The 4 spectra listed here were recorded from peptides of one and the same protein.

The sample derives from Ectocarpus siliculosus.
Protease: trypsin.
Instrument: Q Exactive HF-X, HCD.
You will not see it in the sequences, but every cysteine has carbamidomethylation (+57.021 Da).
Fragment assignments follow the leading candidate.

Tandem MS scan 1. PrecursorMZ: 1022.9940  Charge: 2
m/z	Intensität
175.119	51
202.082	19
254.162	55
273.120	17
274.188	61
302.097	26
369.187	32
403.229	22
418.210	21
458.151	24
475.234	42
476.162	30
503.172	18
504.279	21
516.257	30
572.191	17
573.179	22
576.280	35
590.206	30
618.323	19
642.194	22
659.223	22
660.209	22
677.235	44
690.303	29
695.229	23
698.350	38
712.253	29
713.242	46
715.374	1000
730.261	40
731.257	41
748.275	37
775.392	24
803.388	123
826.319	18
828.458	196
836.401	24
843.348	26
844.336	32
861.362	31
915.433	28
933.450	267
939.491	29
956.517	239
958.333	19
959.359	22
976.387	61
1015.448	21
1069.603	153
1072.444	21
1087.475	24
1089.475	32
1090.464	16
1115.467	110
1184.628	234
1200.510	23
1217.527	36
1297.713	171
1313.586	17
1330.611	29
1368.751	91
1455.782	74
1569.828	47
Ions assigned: 175.119 [y1 +R], 274.188 [y2 +V], 403.229 [y3 +E], 504.279 [y4 +T], 618.323 [y5 +N], 715.374 [y6 +P], 828.458 [y7 +I], 956.517 [y8 +Q], 1069.603 [y9 +I], 1184.628 [y10 +D], 1297.713 [y11 +L], 1368.751 [y12 +A], 1455.782 [y13 +S], 1569.828 [y14 +N], 476.162 [b5], 590.206 [b6 +N], 677.235 [b7 +S], 748.275 [b8 +A], 861.362 [b9 +L], 976.387 [b10 +D], 1089.475 [b11 +I], 1217.527 [b12 +Q], 1330.611 [b13 +I], 698.350 [y6-NH3], 939.491 [y8-NH3], 458.151 [b5-H2O], 572.191 [b6-H2O], 573.179 [b6-NH3], 659.223 [b7-H2O], 660.209 [b7-NH3], 730.261 [b8-H2O], 843.348 [b9-H2O], 844.336 [b9-NH3], 959.359 [b10-NH3], 1072.444 [b11-NH3], 1200.510 [b12-NH3], 1313.586 [b13-NH3], 202.082 [int NS], 273.120 [int NSA], 302.097 [int DGE]
Best candidate: SSDGENSALDIQIPNTEVR
Est. probability: 0.99

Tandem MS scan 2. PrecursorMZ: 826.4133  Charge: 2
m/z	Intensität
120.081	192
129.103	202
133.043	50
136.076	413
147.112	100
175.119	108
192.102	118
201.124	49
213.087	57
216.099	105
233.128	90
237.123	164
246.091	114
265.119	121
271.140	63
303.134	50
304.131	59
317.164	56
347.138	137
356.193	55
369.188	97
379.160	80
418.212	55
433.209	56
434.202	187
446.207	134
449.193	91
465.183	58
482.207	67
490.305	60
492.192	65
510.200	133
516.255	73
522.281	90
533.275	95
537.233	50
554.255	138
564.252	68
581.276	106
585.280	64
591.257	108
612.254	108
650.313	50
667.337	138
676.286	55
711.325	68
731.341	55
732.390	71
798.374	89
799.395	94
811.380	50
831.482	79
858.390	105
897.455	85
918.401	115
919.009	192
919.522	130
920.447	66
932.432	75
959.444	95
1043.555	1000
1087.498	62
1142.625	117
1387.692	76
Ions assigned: 147.112 [y1 +K], 490.305 [y4 +IMV], 831.482 [y7 +VNQ], 1043.555 [y9 +PD], 522.281 [y9++], 1142.625 [y10 +V], 1387.692 [y13 +GGM], 265.119 [b2 +YT], 379.160 [b4 +GG], 510.200 [b5 +M], 129.103 [y1-H2O], 304.131 [b3-H2O], 492.192 [b5-H2O], 591.257 [b6-H2O], 237.123 [a2], 482.207 [a5], 216.099 [int TGG], 246.091 [int GGM], 347.138 [int TGGM], 356.193 [int NQI], 554.255 [int PDVNQ], 667.337 [int PDVNQI], 136.076 [imm Y]
Best candidate: YTGGMVPDVNQIMVK
Est. probability: 0.99

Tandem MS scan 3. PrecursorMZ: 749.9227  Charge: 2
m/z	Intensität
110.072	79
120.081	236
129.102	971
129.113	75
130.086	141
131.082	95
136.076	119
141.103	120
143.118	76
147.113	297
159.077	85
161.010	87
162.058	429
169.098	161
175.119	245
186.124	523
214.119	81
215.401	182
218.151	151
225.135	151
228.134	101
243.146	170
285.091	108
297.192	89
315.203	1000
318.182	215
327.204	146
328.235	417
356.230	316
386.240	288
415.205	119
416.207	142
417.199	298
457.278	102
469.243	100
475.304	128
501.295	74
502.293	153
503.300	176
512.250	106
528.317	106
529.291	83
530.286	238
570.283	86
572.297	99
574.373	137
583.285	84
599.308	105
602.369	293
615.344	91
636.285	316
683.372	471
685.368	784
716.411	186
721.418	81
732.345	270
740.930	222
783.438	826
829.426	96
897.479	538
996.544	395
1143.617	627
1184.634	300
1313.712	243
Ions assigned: 147.113 [y1 +K], 218.151 [y2 +A], 315.203 [y3 +P], 386.240 [y4 +A], 457.278 [y5 +A], 528.317 [y6 +A], 615.344 [y7 +S], 783.438 [y9 +PA], 897.479 [y10 +N], 996.544 [y11 +V], 1143.617 [y12 +F], 1313.712 [y14 +GI], 721.418 [y15++ +K], 186.124 [b2 +GK], 243.146 [b3 +G], 356.230 [b4 +I], 503.300 [b5 +F], 602.369 [b6 +V], 716.411 [b7 +N], 1184.634 [b13], 129.102 [y1-H2O], 130.086 [y1-NH3], 297.192 [y3-H2O], 169.098 [b2-NH3], 225.135 [b3-H2O], 328.235 [a4], 475.304 [a5], 574.373 [a6], 131.082 [int AS-CO], 159.077 [int AS], 214.119 [int VN], 318.182 [int GIF], 469.243 [int PASAAA], 120.081 [imm F]
Best candidate: GKGIFVNPASAAAPAK
Est. probability: 0.99

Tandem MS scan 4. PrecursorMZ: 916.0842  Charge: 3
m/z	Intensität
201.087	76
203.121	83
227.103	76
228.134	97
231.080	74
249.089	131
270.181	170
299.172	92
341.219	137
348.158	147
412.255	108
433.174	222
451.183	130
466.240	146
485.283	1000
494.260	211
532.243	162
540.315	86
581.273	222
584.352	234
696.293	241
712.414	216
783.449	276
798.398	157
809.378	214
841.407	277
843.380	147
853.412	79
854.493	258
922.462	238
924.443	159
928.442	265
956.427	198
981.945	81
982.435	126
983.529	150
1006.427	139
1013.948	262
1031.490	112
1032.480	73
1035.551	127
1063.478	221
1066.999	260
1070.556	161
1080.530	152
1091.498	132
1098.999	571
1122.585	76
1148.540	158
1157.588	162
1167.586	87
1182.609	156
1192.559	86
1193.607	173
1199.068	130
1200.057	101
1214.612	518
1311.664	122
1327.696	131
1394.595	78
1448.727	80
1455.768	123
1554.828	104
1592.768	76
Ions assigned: 466.240 [y4], 581.273 [y5 +D], 696.293 [y6 +D], 809.378 [y7 +I], 922.462 [y8 +L], 1035.551 [y9 +L], 1182.609 [y10 +F], 1311.664 [y11 +E], 1448.727 [y12 +H], 1592.768 [y14 +GS], 956.427 [y17++ +GM(ox)D], 1013.948 [y18++ +D], 1063.478 [y19++ +V], 1098.999 [y20++ +A], 1148.540 [y21++ +V], 1199.068 [y22++ +T], 451.183 [b4], 981.945 [y18-CH4SO++], 1066.999 [y20-CH4SO++], 433.174 [b4-H2O], 532.243 [b5-H2O], 270.181 [int VAV], 348.158 [int M(ox)TV]
Best candidate: TTM(ox)TVAVDGM(ox)DGSHEFLLIDDFSGR
Est. probability: 0.95

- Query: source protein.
  Sedoheptulose-bisphosphatase (SBP, D7FKR0).

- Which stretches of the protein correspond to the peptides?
  TTMTVAVDGMDGSHEFLLIDDFSGR (211-235), YTGGMVPDVNQIMVK (284-298), GKGIFVNPASAAAPAK (299-314), SSDGENSALDIQIPNTEVR (335-353).

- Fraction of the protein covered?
  The coverage comes to 75 of 380 residues, or 20%.